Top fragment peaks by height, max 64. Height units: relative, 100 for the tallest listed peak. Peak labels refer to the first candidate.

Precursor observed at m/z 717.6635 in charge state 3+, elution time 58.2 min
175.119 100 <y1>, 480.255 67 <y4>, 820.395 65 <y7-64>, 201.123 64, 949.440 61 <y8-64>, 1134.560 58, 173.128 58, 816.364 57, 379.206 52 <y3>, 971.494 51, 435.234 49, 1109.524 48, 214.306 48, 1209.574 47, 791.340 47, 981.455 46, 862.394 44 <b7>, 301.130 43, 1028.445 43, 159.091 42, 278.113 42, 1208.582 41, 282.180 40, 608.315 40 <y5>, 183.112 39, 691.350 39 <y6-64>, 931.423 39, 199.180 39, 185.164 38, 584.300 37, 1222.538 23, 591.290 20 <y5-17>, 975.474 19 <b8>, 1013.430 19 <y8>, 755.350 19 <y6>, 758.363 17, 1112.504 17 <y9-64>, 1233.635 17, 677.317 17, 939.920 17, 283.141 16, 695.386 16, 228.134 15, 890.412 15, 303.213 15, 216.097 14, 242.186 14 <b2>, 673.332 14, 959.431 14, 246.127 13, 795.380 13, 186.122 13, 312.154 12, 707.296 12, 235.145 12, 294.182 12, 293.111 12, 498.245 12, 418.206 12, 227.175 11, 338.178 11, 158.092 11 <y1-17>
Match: IKQDFDDLYEEM(+15.99)QTGFR (firm)
Modifications: oxidation on M12 | Chemical formula: C94H139N23O33S | Theoretical neutral mass: 2149.9626 Da | Error: +2.8 ppm | Backbone bonds with an ion: 9 of 16 | Protein: H(+)-transporting two-sector ATPase (DPMN_076051, A0A9D3YIE1) | Location: 602-618 | Residues whose order the peaks leave open: I1-K2, Q3-D7, G15-F16

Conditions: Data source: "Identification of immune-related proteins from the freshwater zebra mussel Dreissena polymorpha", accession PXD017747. Sample from Dreissena polymorpha. Protein cleavage by trypsin. Instrument | Q Exactive HF.